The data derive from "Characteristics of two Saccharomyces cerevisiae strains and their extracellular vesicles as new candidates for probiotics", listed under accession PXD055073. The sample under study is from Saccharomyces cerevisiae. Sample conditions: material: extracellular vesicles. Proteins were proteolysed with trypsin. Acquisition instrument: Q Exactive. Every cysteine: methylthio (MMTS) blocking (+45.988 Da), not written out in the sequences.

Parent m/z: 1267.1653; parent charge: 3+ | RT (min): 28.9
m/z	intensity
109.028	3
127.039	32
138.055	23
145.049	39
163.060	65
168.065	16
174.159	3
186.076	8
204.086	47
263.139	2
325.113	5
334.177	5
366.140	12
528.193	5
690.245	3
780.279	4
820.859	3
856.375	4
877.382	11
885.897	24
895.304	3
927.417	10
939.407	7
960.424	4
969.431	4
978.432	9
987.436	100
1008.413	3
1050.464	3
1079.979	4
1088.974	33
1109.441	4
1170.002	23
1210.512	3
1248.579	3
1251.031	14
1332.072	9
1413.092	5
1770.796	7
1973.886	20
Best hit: VYAIN[Glycan:HexNAc2Hex10]TTLDHSECMK picked at isotope +2
Confidence: strong, 90%
Calculated monoisotopic mass: 3796.4656 Da; Intensity explained: 63%; Backbone bonds with an ion: 7 of 14; Source protein: 1,3-beta-glucanosyltransferase GAS1 (GAS1, P22146); Organism: Saccharomyces cerevisiae; Measured neutral mass: 3798.474 Da (M+2 peak); Order not shown by the fragments: V1-Y2, I4-N5, H10-K15
Fragment matches: 780.279 -> y(6), 895.304 -> y(7) +D, 1008.413 -> y(8) +L, 1109.441 -> y(9) +T, 1210.512 -> y(10) +T, 263.139 -> b(2) +VY, 334.177 -> b(3) +A, 138.055 -> HexNAc fragment oxonium, 168.065 -> HexNAc-2H2O oxonium, 186.076 -> HexNAc-H2O oxonium, 204.086 -> HexNAc oxonium, 366.140 -> HexHexNAc oxonium, 528.193 -> Hex2HexNAc oxonium, 885.897 -> Y0^2+, 987.436 -> Y1^2+, 1088.974 -> Y2^2+, 1170.002 -> Y3^2+, 1251.031 -> Y4^2+, 1332.072 -> Y5^2+, 1770.796 -> Y0, 1973.886 -> Y1